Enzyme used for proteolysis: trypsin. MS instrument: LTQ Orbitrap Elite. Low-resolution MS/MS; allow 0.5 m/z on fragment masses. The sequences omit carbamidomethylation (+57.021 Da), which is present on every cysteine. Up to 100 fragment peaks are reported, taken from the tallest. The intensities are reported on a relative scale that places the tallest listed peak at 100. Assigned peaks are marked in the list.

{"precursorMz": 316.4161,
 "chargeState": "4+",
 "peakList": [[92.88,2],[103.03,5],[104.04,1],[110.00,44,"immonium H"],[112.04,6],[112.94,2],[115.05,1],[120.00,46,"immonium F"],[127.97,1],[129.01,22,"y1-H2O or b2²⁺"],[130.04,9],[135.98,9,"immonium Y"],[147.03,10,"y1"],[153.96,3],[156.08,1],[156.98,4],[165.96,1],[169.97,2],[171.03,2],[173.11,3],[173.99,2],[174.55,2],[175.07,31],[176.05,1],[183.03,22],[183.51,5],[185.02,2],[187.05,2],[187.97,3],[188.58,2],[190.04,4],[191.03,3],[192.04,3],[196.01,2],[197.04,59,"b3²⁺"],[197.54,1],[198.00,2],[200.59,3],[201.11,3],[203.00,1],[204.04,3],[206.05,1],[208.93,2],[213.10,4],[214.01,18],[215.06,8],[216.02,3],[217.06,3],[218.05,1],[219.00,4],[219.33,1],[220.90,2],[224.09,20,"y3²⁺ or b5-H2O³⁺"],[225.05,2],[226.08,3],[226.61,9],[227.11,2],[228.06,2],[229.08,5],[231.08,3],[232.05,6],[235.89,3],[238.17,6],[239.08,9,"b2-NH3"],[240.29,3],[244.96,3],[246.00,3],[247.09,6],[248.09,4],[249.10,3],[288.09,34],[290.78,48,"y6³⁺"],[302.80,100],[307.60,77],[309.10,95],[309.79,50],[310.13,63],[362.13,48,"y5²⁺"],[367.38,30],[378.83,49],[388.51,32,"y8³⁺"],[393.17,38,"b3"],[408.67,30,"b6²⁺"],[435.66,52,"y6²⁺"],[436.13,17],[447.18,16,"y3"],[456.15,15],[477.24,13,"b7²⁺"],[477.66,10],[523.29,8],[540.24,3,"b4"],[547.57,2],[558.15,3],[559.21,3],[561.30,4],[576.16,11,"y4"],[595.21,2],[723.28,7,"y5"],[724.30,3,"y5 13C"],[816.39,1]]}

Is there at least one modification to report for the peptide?
The answer is no.

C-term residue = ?
The residue is lysine (K).

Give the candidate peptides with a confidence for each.
* VRHFFEHYK (0.99)

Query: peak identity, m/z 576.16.
The peak at m/z 576.16 is the ion y4, which here means the last 4 residues (EHYK), charge 1+.

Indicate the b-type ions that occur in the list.
b3, b4, b6 and b7.

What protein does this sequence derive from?
Inorganic pyrophosphatase (ppa, A0A1E7YYR4), residues 134 to 142.

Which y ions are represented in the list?
y1, y3, y4, y5, y6 and y8.